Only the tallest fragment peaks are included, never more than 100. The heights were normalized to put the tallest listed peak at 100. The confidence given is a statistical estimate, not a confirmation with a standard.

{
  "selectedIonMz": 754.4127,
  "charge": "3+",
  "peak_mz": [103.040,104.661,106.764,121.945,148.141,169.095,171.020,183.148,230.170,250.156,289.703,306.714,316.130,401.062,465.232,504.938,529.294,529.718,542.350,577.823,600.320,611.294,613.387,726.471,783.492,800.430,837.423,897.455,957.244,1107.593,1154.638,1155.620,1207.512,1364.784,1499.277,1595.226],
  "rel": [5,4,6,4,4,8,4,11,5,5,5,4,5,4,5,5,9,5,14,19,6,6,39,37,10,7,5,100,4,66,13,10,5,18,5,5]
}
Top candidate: (+229.16)-QLAALGQNEPLPAEAPWAR
Est. probability: 90%
Other possibilities: none found
PTMs: a TMT 6/10/11-plex tag on the N-terminus
Elemental formula: C99[13C]4H162N27[15N]O29
Precursor error: -0.2 ppm
Explained intensity: 66%
Cleavages seen: 7 of 18
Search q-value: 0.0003
Order taken from the database: Q1-A3, Q7-E9, P10-L11, P12-E14, A15-R19
Peak annotations: 897.455 (y(8)) | 1107.593 (y(10)) | 613.387 (b(4)) | 726.471 (b(5)) | 1364.784 (b(11)) | 542.350 (b(3)) | 1154.638 (b(9)) | 783.492 (b(6)) | 600.320 (y(5)) | 230.170 (whole tag)

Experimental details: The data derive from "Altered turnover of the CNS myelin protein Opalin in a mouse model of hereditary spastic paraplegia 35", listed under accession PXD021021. Sample organism: Mus musculus. Experimental condition: material: brain myelin; mixed conditions: wild type and FA2H knockout at 6, 13 and 17 months. Cleavage enzyme: trypsin. The experiment used LTQ Orbitrap Velos as its mass spectrometer. Note that fragments of known charge are reported as if singly charged.